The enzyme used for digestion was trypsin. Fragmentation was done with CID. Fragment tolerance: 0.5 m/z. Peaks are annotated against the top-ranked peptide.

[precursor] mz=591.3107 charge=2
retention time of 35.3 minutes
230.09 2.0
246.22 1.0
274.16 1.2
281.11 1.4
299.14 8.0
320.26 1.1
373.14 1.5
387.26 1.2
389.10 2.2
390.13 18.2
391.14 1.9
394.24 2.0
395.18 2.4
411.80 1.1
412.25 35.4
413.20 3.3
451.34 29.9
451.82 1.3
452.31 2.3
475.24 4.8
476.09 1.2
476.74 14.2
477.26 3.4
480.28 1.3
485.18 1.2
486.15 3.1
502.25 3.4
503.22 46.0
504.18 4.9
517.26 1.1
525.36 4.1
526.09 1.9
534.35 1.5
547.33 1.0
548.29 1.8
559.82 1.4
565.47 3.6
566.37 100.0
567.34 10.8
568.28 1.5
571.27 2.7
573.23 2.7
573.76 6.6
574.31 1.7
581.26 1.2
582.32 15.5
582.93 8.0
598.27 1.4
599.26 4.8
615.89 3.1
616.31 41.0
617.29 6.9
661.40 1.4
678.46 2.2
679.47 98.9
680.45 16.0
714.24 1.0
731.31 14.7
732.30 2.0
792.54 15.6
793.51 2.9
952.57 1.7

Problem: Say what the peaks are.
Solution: 566.37 (y2); 679.47 (y3); 503.22 (b4); 616.31 (b5); 451.34 (y1); 390.13 (b3); 680.45 (y3 M+1); 792.54 (y4); 582.32 (parent-H2O^2); 731.31 (b6); 476.74 (y5^2); 567.34 (y2 M+1); 617.29 (b5 M+1); 504.18 (b4 M+1); 475.24 (a4); 599.26 (b5-NH3); 525.36 (y6-H2O^2); 486.15 (b4-NH3); 793.51 (y4 M+1); 732.30 (b6 M+1); 391.14 (b3 M+1)

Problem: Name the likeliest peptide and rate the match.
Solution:
- NDC[Carbamidomethyl]IIDK[TMTpro] | 99%